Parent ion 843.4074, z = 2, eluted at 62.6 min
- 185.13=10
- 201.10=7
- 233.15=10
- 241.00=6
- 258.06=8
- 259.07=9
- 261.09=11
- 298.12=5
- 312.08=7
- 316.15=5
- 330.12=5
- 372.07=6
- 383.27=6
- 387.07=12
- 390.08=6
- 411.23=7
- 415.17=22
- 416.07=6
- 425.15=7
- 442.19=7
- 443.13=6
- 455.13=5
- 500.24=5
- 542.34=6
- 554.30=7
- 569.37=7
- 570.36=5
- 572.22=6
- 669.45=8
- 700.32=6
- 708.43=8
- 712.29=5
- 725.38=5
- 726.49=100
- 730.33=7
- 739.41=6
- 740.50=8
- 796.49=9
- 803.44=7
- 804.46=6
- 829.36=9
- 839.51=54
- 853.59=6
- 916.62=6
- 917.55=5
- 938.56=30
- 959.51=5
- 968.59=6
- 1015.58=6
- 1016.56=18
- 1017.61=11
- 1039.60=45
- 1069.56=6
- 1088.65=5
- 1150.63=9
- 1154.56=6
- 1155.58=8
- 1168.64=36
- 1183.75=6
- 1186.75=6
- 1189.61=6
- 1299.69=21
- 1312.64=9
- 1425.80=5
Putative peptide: GAEEMETVIPVDVMR[+10.0083] (prob. 0.99)
Molecular formula: C64[13C]6H118N14[15N]4O25S2
Explained intensity: 55%
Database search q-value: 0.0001
Protein: Parkinson disease protein 7 (PARK7, Q99497)
Species: Homo sapiens
Precursor neutral mass: 1684.800 Da
Residues whose order the peaks leave open: G1-E3, P10-D12
Peaks accounted for:
- 185.13=10 [y1]
- 201.10=7 [n/a]
- 233.15=10 [n/a]
- 241.00=6 [n/a]
- 258.06=8 [b3]
- 259.07=9 [n/a]
- 261.09=11 [n/a]
- 298.12=5 [y2-H2O]
- 312.08=7 [n/a]
- 316.15=5 [y2]
- 330.12=5 [n/a]
- 372.07=6 [n/a]
- 383.27=6 [n/a]
- 387.07=12 [b4]
- 390.08=6 [n/a]
- 411.23=7 [n/a]
- 415.17=22 [y3]
- 416.07=6 [y3 iso1]
- 425.15=7 [n/a]
- 442.19=7 [n/a]
- 443.13=6 [n/a]
- 455.13=5 [n/a]
- 500.24=5 [b5-H2O]
- 542.34=6 [n/a]
- 554.30=7 [n/a]
- 569.37=7 [n/a]
- 570.36=5 [n/a]
- 572.22=6 [n/a]
- 669.45=8 [n/a]
- 700.32=6 [n/a]
- 708.43=8 [y6-H2O]
- 712.29=5 [n/a]
- 725.38=5 [n/a]
- 726.49=100 [y6]
- 730.33=7 [b7-H2O]
- 739.41=6 [n/a]
- 740.50=8 [n/a]
- 796.49=9 [n/a]
- 803.44=7 [n/a]
- 804.46=6 [n/a]
- 829.36=9 [b8-H2O]
- 839.51=54 [y7]
- 853.59=6 [n/a]
- 916.62=6 [n/a]
- 917.55=5 [n/a]
- 938.56=30 [y8]
- 959.51=5 [n/a]
- 968.59=6 [n/a]
- 1015.58=6 [n/a]
- 1016.56=18 [n/a]
- 1017.61=11 [n/a]
- 1039.60=45 [y9]
- 1069.56=6 [n/a]
- 1088.65=5 [n/a]
- 1150.63=9 [y10-H2O]
- 1154.56=6 [n/a]
- 1155.58=8 [n/a]
- 1168.64=36 [y10]
- 1183.75=6 [n/a]
- 1186.75=6 [n/a]
- 1189.61=6 [n/a]
- 1299.69=21 [y11]
- 1312.64=9 [n/a]
- 1425.80=5 [n/a]

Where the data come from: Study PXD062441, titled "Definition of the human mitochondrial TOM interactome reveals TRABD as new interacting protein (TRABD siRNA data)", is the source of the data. organism=Homo sapiens. Sample conditions: strain: HEK293 Flp-In T-REx; material: whole cell lysate; medium: SILAC DMEM high glucose with 10% dialyzed FBS; time: 72 h after siRNA transfection; silac mix: TRABD siRNA versus non-targeting siRNA. For digestion, trypsin was used. How were the spectra acquired? On Orbitrap Ascend, using HCD. The fragment scans are low resolution (about ±0.5 m/z).